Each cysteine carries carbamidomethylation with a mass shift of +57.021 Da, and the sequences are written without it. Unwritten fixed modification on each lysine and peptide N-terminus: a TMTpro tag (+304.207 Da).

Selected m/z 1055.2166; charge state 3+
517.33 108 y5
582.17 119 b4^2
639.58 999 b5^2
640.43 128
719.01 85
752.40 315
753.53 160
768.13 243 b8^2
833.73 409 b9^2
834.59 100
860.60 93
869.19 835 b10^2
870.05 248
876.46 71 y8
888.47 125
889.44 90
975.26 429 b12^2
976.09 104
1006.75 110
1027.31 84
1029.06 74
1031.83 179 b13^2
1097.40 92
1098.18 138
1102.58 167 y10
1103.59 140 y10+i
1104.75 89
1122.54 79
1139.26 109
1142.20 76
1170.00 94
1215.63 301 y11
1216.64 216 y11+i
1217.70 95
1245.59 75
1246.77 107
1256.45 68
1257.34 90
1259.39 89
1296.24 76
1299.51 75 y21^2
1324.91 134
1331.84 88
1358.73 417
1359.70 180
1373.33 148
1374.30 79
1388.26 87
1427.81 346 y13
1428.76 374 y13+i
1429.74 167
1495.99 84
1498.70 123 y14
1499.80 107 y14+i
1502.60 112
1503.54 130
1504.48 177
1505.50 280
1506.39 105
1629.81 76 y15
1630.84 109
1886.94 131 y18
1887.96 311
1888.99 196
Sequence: DFYKN(deam)GTVMAPDLPEMLDLAGTR
Confidence: 0.98
Calculated monoisotopic mass: 3162.6227 Da
Explained intensity: 48%
Cleavages seen: 10 of 22
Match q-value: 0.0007
Protein: Microtubule-associated protein 2 (MAP2, P11137)
Location: 794-816
Neutral mass: 3162.628 Da

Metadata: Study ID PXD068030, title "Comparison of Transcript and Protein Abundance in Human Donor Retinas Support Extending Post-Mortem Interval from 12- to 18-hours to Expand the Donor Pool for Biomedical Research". The origin of the sample is Homo sapiens. The sample: material: retina (macular punch inferior to fovea); mixed in multiplex: post-mortem interval 12 h and 18 h, 7 donors; fraction: high pH fraction 29% acetonitrile. The digest was prepared with trypsin. The instrument was Orbitrap Eclipse, and the fragmentation method was CID. Fragment tolerance: 0.5 m/z.